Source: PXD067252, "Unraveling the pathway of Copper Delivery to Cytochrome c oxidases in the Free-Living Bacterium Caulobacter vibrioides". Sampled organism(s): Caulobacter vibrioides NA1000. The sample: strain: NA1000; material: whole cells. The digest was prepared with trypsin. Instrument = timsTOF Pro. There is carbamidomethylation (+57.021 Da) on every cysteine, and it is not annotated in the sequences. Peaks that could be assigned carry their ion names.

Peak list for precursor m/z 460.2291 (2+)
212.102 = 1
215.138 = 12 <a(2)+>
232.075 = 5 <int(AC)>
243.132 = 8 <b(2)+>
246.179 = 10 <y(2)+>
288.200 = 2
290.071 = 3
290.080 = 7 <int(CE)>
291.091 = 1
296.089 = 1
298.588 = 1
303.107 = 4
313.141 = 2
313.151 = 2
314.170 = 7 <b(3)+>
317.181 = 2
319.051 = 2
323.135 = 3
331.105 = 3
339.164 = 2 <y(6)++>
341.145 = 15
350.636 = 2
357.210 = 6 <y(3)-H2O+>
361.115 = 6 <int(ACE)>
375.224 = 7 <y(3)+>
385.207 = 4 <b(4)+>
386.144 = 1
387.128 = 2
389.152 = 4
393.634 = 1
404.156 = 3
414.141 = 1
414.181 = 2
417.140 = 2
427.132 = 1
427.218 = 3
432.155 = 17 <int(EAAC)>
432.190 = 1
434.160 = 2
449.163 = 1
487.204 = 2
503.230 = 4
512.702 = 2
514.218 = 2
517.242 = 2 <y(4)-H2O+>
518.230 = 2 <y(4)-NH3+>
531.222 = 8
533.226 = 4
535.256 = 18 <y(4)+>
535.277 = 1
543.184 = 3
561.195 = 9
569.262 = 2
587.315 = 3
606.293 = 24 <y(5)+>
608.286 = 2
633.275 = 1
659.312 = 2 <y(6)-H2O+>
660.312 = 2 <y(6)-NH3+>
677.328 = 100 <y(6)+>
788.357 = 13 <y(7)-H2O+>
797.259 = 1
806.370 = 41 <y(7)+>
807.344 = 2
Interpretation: LEAACEVK
Confidence: almost certain
Mods: only the fixed ones
Elemental formula: C38H66N10O14S
Calculated monoisotopic mass: 918.4481 Da
Precursor mass error: -4.8 ppm
Bond coverage: 6 of 7
Source protein: Pyruvate, phosphate dikinase (CCNA_01538, A0A0H3C7L8)
Cleavage: one end was not made by the enzyme
Residues the ladder does not order: V7-K8